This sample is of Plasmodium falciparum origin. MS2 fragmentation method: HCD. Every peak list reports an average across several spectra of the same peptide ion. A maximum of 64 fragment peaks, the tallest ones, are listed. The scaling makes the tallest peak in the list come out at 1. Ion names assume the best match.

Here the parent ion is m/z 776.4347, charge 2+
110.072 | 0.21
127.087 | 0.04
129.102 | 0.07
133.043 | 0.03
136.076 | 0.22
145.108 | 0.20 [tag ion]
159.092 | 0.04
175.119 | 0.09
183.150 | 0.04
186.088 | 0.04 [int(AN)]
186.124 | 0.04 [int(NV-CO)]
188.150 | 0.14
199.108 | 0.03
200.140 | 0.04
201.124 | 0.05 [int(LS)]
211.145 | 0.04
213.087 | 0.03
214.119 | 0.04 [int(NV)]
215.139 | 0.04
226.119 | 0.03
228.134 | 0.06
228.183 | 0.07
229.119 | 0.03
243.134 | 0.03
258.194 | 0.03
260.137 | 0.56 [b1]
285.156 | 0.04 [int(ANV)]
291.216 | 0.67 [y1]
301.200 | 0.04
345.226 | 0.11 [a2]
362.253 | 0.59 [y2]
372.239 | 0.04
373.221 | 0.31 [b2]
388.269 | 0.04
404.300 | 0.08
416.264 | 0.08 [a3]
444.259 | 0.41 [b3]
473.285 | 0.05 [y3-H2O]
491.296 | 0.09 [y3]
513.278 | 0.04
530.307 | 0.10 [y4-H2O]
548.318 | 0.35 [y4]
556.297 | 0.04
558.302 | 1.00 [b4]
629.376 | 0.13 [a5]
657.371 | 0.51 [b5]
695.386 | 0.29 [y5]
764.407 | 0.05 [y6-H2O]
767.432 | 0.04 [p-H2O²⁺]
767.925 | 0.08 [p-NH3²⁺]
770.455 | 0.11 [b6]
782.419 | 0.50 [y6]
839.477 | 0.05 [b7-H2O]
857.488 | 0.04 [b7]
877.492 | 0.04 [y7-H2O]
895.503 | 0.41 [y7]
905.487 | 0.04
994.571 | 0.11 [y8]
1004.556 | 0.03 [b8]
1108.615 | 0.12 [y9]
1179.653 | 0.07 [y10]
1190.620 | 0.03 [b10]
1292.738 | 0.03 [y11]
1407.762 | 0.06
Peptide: (itraq4)-DLANVLSFGEAK(itraq4)
Probability: 0.99
Mods: an iTRAQ 4-plex tag on the N-terminus and an iTRAQ 4-plex tag on K12 | Molecular formula: C64[13C]6H114N16[15N]2O21 | Monoisotopic mass: 1550.8548 Da | Explained intensity: 81% | Protein's organism: Plasmodium falciparum | Order not fixed by the main ion series: none